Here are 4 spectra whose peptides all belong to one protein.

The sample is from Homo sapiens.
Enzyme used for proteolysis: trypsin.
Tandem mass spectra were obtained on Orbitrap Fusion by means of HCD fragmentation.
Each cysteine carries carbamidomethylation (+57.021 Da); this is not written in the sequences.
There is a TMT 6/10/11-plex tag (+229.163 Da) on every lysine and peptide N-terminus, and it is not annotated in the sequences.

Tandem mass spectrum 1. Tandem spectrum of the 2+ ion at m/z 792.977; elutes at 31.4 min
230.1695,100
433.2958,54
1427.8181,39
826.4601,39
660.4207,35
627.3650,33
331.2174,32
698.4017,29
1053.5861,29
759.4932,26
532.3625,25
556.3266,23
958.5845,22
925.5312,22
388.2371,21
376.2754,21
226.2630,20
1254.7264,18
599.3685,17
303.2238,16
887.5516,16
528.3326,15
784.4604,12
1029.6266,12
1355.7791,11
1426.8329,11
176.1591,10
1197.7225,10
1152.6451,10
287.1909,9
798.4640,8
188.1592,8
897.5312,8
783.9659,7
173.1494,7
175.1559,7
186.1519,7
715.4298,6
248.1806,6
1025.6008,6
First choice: TGPAAAQVQVGK - confident
Peaks accounted for: 376.2754: y1 | 433.2958: y2 | 532.3625: y3 | 660.4207: y4 | 759.4932: y5 | 887.5516: y6 | 958.5845: y7 | 1029.6266: y8 | 1197.7225: y10 | 599.3685: y10^2 | 1254.7264: y11 | 331.2174: b1 | 388.2371: b2 | 556.3266: b4 | 627.3650: b5 | 698.4017: b6 | 826.4601: b7 | 925.5312: b8 | 1053.5861: b9 | 1152.6451: b10 | 303.2238: a1 | 528.3326: a4 | 798.4640: a7 | 897.5312: a8 | 783.9659: precursor-H2O^2 | 784.4604: precursor-NH3^2 | 230.1695: intact tag

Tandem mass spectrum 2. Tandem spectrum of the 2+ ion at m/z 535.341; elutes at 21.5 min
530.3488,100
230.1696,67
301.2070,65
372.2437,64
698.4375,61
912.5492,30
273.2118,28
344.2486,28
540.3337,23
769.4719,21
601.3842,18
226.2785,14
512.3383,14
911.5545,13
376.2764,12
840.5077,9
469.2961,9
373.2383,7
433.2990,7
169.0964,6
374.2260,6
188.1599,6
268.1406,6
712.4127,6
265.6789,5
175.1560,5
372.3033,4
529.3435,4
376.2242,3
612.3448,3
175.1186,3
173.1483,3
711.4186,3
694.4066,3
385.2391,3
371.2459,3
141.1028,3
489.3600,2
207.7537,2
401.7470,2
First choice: AAPAPGK - confident
Peaks accounted for: 376.2764: y1 | 433.2990: y2 | 530.3488: y3 | 601.3842: y4 | 698.4375: y5 | 769.4719: y6 | 385.2391: y6^2 | 301.2070: b1 | 372.2437: b2 | 469.2961: b3 | 540.3337: b4 | 694.4066: b6 | 512.3383: y3-H2O | 273.2118: a1 | 344.2486: a2 | 141.1028: int(AP-CO) | 169.0964: int(AP) | 230.1696: intact tag

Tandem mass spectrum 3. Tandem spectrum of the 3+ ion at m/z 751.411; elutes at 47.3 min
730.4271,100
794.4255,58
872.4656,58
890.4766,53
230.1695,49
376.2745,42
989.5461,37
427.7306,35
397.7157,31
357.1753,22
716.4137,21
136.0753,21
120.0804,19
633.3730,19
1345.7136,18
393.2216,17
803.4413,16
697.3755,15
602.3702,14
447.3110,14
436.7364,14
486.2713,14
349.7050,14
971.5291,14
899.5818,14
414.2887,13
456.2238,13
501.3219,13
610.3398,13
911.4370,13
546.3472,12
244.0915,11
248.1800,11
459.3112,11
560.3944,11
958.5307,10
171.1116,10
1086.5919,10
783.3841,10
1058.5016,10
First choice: LASTNSSVLGADLPSSM(+15.99)K - confident
Peaks accounted for: 376.2745: y1 | 610.3398: y3 | 697.3755: y4 | 794.4255: y5 | 397.7157: y5^2 | 414.2887: b2 | 501.3219: b3 | 602.3702: b4 | 716.4137: b5 | 803.4413: b6 | 890.4766: b7 | 989.5461: b8 | 1345.7136: b12 | 459.3112: y2-CH4SO | 546.3472: y3-CH4SO | 633.3730: y4-CH4SO | 730.4271: y5-CH4SO | 1086.5919: y9-CH4SO | 872.4656: b7-H2O | 971.5291: b8-H2O | 171.1116: int(LG) | 244.0915: int(GAD) | 357.1753: int(LGAD) | 230.1695: intact tag

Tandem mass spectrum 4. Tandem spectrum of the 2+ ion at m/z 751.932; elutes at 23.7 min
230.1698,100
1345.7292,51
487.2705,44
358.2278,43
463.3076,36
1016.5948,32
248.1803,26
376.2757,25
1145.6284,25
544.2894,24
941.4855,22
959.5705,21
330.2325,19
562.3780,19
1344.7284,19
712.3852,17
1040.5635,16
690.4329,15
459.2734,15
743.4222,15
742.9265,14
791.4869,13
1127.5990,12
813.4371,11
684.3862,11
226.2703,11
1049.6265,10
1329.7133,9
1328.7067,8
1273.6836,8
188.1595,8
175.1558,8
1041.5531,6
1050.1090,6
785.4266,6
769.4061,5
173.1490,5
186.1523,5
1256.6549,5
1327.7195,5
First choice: QEGPATQVSK - confident
Peaks accounted for: 376.2757: y1 | 463.3076: y2 | 562.3780: y3 | 690.4329: y4 | 791.4869: y5 | 959.5705: y7 | 1016.5948: y8 | 1145.6284: y9 | 358.2278: b1 | 487.2705: b2 | 544.2894: b3 | 712.3852: b5 | 813.4371: b6 | 941.4855: b7 | 1040.5635: b8 | 1127.5990: b9 | 330.2325: a1 | 459.2734: a2 | 684.3862: a5 | 742.9265: precursor-H2O^2 | 743.4222: precursor-NH3^2 | 230.1698: intact tag

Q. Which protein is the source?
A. Treacle protein (TCOF1, Q13428).

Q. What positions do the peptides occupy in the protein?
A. LASTNSSVLGADLPSSMK (105-122), AAPAPGK (238-244), TGPAAAQVQVGK (459-470), QEGPATQVSK (1055-1064).

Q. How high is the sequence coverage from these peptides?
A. The peptides cover 47 of the 1488 residues, i.e. 3%.